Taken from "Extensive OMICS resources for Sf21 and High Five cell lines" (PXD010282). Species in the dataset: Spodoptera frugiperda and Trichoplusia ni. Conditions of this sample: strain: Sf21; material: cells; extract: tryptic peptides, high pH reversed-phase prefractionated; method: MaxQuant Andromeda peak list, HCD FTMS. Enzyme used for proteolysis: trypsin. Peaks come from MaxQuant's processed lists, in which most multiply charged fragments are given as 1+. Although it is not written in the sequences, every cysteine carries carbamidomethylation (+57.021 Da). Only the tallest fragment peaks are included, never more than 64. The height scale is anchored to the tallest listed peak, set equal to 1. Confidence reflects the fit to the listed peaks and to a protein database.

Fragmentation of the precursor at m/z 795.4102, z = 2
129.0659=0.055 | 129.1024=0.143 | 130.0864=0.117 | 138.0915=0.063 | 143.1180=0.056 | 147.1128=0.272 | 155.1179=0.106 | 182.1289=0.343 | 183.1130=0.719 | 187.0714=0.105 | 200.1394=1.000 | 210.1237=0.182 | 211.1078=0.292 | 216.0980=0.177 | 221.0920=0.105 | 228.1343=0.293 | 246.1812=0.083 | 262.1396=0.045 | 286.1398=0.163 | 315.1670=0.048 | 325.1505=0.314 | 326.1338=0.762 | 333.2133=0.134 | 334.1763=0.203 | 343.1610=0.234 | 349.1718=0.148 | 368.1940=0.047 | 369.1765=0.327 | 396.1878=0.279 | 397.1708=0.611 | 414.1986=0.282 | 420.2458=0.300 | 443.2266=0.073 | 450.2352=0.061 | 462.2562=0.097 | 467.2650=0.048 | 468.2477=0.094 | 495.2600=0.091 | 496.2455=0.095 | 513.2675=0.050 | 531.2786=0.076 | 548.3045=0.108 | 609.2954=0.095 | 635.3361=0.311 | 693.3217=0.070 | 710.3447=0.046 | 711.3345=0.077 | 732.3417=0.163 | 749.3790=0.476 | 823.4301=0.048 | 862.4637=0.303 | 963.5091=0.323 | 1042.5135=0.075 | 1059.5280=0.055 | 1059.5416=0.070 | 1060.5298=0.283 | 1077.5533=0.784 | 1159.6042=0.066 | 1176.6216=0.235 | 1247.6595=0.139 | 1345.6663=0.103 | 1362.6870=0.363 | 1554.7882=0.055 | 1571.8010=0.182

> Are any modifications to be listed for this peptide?
No reportable modification.

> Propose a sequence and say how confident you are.
QVDAVNTLNSQSSVK
Estimated confidence: 99%

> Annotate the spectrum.
200.1394 (a2), 1077.5533 (y10), 326.1338 (b3-NH3), 397.1708 (b4-NH3), 749.3790 (y7), 1362.6870 (y13), 963.5091 (y9), 325.1505 (b3-H2O), 635.3361 (y6), 862.4637 (y8), 420.2458 (y4), 228.1343 (b2), 211.1078 (b2-NH3), 1060.5298 (y10-NH3), 414.1986 (b4), 396.1878 (b4-H2O), 147.1128 (y1), 1176.6216 (y11), 343.1610 (b3), 210.1237 (b2-H2O), 216.0980 (internal NT), 286.1398 (internal VDA), 129.1024 (y1-H2O), 1247.6595 (y12), 333.2133 (y3), 130.0864 (y1-NH3), 548.3045 (y5), 187.0714 (internal DA), 1345.6663 (y13-NH3), 496.2455 (b5-NH3), 609.2954 (b6-H2O), 495.2600 (b5-H2O), 246.1812 (y2), 711.3345 (b7-NH3), 531.2786 (y5-NH3), 1042.5135 (b10), 443.2266 (internal NTLN), 1059.5416 (y10-H2O), 1159.6042 (y11-NH3), 513.2675 (b5), 823.4301 (b8-H2O), 315.1670 (a3), 710.3447 (b7-H2O)

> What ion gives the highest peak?
m/z 200.1394 is assigned as a2, that is, the first 2 residues (QV), charge 1+, minus CO.

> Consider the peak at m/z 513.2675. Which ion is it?
m/z 513.2675 is b5: the first 5 residues (QVDAV), charge 1+.